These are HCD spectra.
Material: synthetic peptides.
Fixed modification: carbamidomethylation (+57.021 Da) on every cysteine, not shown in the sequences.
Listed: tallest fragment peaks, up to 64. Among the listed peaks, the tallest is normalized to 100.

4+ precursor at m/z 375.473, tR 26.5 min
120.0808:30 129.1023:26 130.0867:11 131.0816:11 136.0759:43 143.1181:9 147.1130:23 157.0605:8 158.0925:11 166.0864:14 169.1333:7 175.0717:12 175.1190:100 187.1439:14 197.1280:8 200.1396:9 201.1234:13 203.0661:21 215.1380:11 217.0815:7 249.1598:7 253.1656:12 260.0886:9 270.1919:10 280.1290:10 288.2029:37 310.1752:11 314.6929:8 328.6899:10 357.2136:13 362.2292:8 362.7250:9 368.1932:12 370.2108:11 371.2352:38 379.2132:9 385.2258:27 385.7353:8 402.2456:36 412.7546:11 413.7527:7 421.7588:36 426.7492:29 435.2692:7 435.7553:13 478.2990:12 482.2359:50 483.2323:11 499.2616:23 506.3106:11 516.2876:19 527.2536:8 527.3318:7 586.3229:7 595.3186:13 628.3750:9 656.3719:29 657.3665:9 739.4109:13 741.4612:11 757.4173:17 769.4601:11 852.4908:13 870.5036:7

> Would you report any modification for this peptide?
No modification to report.

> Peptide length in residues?
A total of 12 residues.

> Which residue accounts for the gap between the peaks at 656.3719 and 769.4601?
Observed 113.0882, residue mass 113.0841, matched to leucine or isoleucine (L/I).

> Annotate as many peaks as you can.
m/z 175.1190: y1 +R
m/z 288.2029: y2 +I
m/z 402.2456: y3 +N
m/z 516.2876: y4 +N
m/z 270.1919: b2 +LR
m/z 527.3318: b4 +KE
m/z 656.3719: b5 +E
m/z 328.6899: b5(2+)
m/z 769.4601: b6 +L
m/z 870.5036: b7 +T
m/z 435.7553: b7(2+)
m/z 158.0925: y1-NH3
m/z 499.2616: y4-NH3
m/z 253.1656: b2-NH3
m/z 852.4908: b7-H2O
m/z 426.7492: b7-H2O(2+)
m/z 628.3750: a5
m/z 741.4612: a6

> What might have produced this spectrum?
LRKEELTLNNIR
How sure: 99%

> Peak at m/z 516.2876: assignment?
The peak at m/z 516.2876 comes from y4, that is, the last 4 residues (NNIR), charge 1+.